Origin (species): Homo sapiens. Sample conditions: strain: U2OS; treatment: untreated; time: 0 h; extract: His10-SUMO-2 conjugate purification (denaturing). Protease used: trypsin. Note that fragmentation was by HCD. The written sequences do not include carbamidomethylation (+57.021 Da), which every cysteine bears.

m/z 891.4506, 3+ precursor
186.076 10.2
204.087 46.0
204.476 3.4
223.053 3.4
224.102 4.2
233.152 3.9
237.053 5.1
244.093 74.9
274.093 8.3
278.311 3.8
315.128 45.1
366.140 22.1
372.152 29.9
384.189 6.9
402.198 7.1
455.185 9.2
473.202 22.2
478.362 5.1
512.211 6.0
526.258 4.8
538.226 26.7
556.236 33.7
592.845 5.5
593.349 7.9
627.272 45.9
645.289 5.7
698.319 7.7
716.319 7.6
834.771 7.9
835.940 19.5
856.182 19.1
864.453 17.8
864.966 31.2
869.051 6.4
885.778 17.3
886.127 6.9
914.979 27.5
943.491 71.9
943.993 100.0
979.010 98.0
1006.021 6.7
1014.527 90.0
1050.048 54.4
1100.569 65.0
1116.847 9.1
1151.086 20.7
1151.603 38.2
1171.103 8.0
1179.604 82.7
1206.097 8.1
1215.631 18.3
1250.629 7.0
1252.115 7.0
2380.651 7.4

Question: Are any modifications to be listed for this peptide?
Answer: Yes, the peptide has carbamylation on the N-terminus.

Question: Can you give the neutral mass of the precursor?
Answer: 2671.330 Da = 3 × (m/z − 1.00728).

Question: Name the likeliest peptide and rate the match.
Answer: [Carbamyl]-EAAGTTAAAGTGGATEQPPRHREHKK
ID confidence: 0.99

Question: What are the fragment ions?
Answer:
y17++ isotope 943.993
y18++ 979.010
y19++ 1014.527
y23++ 1179.604
b2+ 244.093
y17++ 943.491
y21++ 1100.569
y20++ 1050.048
b7-H2O+ 627.272
b3+ 315.128
b6-H2O+ 556.236
b4+ 372.152
y16++ 914.979
b5+ 473.202
y22++ 1151.086
y14++ 835.940
y15++ 864.453
prec-NH3+++ 885.778
b5-H2O+ 455.185
y23-NH3++ 1171.103
y9++ isotope 593.349
b8-H2O+ 698.319
b8+ 716.319
y25++ 1250.629
y19-NH3++ 1006.021
b7+ 645.289
y9++ 592.845

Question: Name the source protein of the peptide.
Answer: U4/U6.U5 tri-snRNP-associated protein 1 (SART1, O43290), residues 12 to 37.

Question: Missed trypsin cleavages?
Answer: Count: 3. Location: after R20, R22 and K25.